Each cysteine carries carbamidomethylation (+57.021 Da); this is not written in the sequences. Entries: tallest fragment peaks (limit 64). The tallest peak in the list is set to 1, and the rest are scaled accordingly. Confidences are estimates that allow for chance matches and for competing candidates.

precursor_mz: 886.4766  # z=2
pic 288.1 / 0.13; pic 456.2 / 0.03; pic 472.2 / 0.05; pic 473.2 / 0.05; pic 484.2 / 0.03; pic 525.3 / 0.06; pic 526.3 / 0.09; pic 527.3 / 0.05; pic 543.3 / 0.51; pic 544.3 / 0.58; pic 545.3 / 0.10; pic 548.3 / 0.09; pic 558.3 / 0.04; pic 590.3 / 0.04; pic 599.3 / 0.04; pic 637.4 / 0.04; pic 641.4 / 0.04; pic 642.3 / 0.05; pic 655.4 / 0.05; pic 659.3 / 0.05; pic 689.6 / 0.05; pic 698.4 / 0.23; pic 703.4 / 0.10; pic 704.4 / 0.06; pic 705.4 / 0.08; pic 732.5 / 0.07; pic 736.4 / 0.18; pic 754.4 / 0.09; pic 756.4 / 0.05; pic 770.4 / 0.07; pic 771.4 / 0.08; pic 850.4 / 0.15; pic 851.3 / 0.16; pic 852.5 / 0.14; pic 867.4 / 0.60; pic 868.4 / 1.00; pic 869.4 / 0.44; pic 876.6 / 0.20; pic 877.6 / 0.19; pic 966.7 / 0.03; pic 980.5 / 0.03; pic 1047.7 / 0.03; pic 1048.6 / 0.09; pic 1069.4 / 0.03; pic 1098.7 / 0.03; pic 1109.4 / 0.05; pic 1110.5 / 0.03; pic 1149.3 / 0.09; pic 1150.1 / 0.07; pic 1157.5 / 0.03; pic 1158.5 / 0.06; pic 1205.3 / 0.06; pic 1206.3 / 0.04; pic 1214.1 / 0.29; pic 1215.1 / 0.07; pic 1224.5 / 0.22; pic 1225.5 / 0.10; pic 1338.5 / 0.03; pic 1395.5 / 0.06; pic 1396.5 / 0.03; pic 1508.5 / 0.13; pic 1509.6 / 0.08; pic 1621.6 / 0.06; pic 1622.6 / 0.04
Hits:
  R(+6.02)GPCIIYNEDNGIIK(+4.03) - high, 99%
Modified residues: a heavy SILAC label on R1 and a SILAC label on K15
Elemental formula: C70[13C]6H120[2H]4N22O24S
Calculated monoisotopic mass: 1770.9332 Da
Precursor mass error: +3.1 ppm
Intensity explained: 19%
Backbone bonds with an ion: 9 of 14
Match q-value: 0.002
Source protein: Large ribosomal subunit protein uL4 (RPL4, P36578)
Protein positions: 205-219
Protein's organism: Homo sapiens
Neutral mass: 1770.939 Da
Order not fixed by the main ion series: R1-I5, Y7-N8
Assignments:
pic 288.1 / 0.13 ?; pic 456.2 / 0.03 ?; pic 472.2 / 0.05 ?; pic 473.2 / 0.05 ?; pic 484.2 / 0.03 ?; pic 525.3 / 0.06 ?; pic 526.3 / 0.09 y9-H2O²⁺; pic 527.3 / 0.05 ?; pic 543.3 / 0.51 ?; pic 544.3 / 0.58 ?; pic 545.3 / 0.10 ?; pic 548.3 / 0.09 y5; pic 558.3 / 0.04 ?; pic 590.3 / 0.04 b5; pic 599.3 / 0.04 ?; pic 637.4 / 0.04 ?; pic 641.4 / 0.04 ?; pic 642.3 / 0.05 ?; pic 655.4 / 0.05 ?; pic 659.3 / 0.05 ?; pic 689.6 / 0.05 ?; pic 698.4 / 0.23 b12²⁺; pic 703.4 / 0.10 b6; pic 704.4 / 0.06 b6 M+1; pic 705.4 / 0.08 ?; pic 732.5 / 0.07 ?; pic 736.4 / 0.18 ?; pic 754.4 / 0.09 ?; pic 756.4 / 0.05 ?; pic 770.4 / 0.07 ?; pic 771.4 / 0.08 ?; pic 850.4 / 0.15 ?; pic 851.3 / 0.16 ?; pic 852.5 / 0.14 ?; pic 867.4 / 0.60 ?; pic 868.4 / 1.00 ?; pic 869.4 / 0.44 ?; pic 876.6 / 0.20 ?; pic 877.6 / 0.19 ?; pic 966.7 / 0.03 ?; pic 980.5 / 0.03 b8; pic 1047.7 / 0.03 ?; pic 1048.6 / 0.09 ?; pic 1069.4 / 0.03 y9; pic 1098.7 / 0.03 ?; pic 1109.4 / 0.05 b9; pic 1110.5 / 0.03 b9 M+1; pic 1149.3 / 0.09 ?; pic 1150.1 / 0.07 ?; pic 1157.5 / 0.03 ?; pic 1158.5 / 0.06 ?; pic 1205.3 / 0.06 ?; pic 1206.3 / 0.04 ?; pic 1214.1 / 0.29 ?; pic 1215.1 / 0.07 ?; pic 1224.5 / 0.22 b10; pic 1225.5 / 0.10 b10 M+1; pic 1338.5 / 0.03 b11; pic 1395.5 / 0.06 b12; pic 1396.5 / 0.03 b12 M+1; pic 1508.5 / 0.13 b13; pic 1509.6 / 0.08 b13 M+1; pic 1621.6 / 0.06 b14; pic 1622.6 / 0.04 b14 M+1

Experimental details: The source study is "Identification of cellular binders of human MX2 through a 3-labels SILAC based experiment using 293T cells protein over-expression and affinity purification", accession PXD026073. Sample from Homo sapiens. The study searches for cellular proteins that bind the interferon-induced antiviral protein MX2 in human 293T cells. Tagged MX2, MX1, the MX2 R11-13A mutant, GFP or GFP fused to the MX2 amino-terminal domain, or empty vector were over-expressed in cells labelled by 3-plex SILAC, affinity purified, pooled and compared by binding protein ratios. Sample conditions: strain: 293T; material: cell lysate; extract: streptavidin affinity purification. Enzymatic digestion was performed using trypsin. Instrument | LTQ Orbitrap Velos. Fragments were measured at unit resolution, so match them within 0.5 m/z.